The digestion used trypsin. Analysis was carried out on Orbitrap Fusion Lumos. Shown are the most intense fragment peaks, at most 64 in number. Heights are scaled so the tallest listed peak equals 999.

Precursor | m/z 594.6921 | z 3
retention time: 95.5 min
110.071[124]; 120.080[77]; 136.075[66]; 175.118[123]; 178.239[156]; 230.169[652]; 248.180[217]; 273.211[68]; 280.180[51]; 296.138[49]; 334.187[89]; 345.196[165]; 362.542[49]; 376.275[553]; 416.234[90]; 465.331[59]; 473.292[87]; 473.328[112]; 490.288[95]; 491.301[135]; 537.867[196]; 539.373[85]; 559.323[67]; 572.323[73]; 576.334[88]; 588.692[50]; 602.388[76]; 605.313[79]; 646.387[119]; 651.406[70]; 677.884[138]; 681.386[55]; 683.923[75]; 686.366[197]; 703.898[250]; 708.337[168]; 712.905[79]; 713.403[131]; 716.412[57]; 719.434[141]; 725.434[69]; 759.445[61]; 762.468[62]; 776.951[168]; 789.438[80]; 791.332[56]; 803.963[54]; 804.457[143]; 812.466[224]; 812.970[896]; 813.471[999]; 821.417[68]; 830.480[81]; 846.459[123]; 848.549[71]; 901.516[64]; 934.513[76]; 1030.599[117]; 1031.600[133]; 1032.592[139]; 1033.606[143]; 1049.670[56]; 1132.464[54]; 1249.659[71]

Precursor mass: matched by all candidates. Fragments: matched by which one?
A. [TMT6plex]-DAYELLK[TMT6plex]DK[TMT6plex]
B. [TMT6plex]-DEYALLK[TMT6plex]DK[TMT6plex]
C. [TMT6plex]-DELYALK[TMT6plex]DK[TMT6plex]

Choice A ([TMT6plex]-DAYELLK[TMT6plex]DK[TMT6plex]). How many b and y ions match? 14 for A, 11 for B and 9 for C.

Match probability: 99%
Peaks accounted for: [(230.169, "whole tag"), (376.275, "y_1"), (703.898, "b_8^2"), (537.867, "y_5^2"), (708.337, "b_4"), (345.196, "b_1"), (719.434, "y_8^2"), (491.301, "y_2"), (646.387, "b_7^2"), (416.234, "b_2"), (473.292, "y_2-H2O"), (602.388, "y_6^2"), (934.513, "b_6"), (683.923, "y_7^2"), (848.549, "y_3"), (821.417, "b_5"), (136.075, "immonium Y"), (588.692, "precursor-H2O^3")]